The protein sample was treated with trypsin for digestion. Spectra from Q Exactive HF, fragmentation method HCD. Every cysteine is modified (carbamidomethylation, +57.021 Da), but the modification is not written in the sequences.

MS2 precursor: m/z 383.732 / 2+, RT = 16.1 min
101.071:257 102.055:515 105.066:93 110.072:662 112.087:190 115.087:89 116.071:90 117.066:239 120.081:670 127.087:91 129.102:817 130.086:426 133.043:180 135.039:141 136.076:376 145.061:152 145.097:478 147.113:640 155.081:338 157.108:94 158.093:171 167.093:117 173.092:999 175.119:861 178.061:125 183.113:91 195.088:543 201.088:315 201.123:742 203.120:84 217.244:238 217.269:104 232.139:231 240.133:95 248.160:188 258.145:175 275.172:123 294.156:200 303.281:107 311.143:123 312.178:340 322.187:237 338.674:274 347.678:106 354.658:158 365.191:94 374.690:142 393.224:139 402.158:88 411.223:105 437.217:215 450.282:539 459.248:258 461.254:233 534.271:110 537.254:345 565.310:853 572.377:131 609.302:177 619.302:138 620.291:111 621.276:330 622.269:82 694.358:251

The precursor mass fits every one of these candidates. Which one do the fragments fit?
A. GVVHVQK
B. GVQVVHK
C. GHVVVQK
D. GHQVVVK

C. The counts of b and y ions that match are 3 for A, 1 for B, 6 for C and 3 for D.

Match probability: 95%
Peak labels:
- y1-H2O+, 129.102
- imm H, 110.072
- y1+, 147.113
- b2+, 195.088
- y1-NH3+, 130.086
- imm Q, 101.071
- b3+, 294.156
- y2-NH3+, 258.145
- b4+, 393.224
- y5+, 572.377
- y2+, 275.172
- a2+, 167.093